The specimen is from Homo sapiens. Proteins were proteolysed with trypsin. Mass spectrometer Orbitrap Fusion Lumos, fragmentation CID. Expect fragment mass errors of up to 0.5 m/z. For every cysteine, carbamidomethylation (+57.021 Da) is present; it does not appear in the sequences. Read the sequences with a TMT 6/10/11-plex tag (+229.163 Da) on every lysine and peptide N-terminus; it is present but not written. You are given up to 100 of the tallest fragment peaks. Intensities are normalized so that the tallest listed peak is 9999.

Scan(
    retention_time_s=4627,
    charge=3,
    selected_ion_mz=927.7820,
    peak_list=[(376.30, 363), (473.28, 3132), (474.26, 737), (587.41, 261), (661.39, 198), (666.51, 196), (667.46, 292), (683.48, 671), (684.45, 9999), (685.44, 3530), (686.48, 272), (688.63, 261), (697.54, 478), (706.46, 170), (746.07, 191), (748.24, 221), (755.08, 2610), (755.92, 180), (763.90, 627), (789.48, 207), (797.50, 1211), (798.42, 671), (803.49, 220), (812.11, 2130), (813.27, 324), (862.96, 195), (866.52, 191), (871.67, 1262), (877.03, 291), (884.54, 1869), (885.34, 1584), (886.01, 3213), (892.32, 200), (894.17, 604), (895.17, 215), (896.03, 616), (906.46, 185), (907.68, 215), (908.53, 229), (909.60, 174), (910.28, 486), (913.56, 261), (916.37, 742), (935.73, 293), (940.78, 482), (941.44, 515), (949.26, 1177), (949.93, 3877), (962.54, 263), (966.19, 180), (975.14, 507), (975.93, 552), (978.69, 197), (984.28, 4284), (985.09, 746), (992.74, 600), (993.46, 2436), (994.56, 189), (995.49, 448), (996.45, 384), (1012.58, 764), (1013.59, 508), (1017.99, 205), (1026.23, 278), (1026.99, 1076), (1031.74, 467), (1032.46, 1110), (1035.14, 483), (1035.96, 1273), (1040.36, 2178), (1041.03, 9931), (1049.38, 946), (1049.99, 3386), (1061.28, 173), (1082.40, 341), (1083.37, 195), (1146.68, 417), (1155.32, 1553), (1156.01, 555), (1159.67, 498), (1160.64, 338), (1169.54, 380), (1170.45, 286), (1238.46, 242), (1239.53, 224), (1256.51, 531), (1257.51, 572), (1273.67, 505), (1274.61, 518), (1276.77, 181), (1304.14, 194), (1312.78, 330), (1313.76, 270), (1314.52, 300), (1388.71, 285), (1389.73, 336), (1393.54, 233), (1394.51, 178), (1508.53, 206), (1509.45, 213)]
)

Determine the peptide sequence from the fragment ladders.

The precursor has m/z 927.7820 and charge 3+, which gives a neutral mass of 2780.324 Da.

y-ion series, C-terminus onward, starting at 19.018 (water plus a proton):
y1 376.30: +357.28 = K(+229.16)
y2 473.28: +96.98 = P
y3 587.41: +114.13 = N
y4 684.45: +97.04 = P
y5 797.50: +113.05 = L/I
y6 884.54: +87.04 = S
y7 1012.58: +128.04 = Q
y8 1159.67: +147.09 = F
y9 1273.67: +114.00 = N
y10 1388.71: +115.04 = D
MH+ - last y ion: 1392.62 = a gap that this step does not resolve

For the b series, read from the N-terminus and start from a proton (1.007):
b? 661.39: +660.38 = a gap that this step does not resolve
b? 908.53: +247.14 = perhaps C(+57.02) + S (order unknown)
b? 1082.40: +173.87 = possibly S + S
b? 1169.54: +87.14 = S
b? 1256.51: +86.97 = S
b? 1393.54: +137.03 = H
b? 1508.53: +114.99 = D

So far the sequence reads <660.38><247.14><173.87>SSHDNFQSLPNPK, with masses in place of the unread parts. Each L may be isoleucine.

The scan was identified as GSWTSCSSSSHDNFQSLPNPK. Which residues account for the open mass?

The gap of 660.38 is (+229.16)-GSWT, calculated 660.343.
The gap of 247.14 is SC(+57.02), calculated 247.063.
The gap of 173.87 is SS, calculated 174.064.
The peptide's calculated mass is 2780.323 Da.

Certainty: 99%
Fragment matches: 376.30 y1 | 473.28 y2 | 474.26 y2+i | 587.41 y3 | 661.39 b4 | 684.45 y4 | 685.44 y4+i | 755.08 b12(2+) or y11-NH3(2+) | 797.50 y5 | 798.42 y5+i | 812.11 b13(2+) | 884.54 y6 | 908.53 b6 | 949.26 b15(2+) | 1012.58 y7 | 1013.59 y7+i | 1040.36 b17-H2O(2+) | 1049.38 b17(2+) | 1082.40 b8 | 1083.37 b8+i | 1155.32 b19(2+) | 1159.67 y8 | 1160.64 y8+i | 1169.54 b9 | 1170.45 b9+i | 1256.51 b10 | 1273.67 y9 | 1388.71 y10 | 1393.54 b11 | 1394.51 b11+i | 1508.53 b12 | 1509.45 b12+i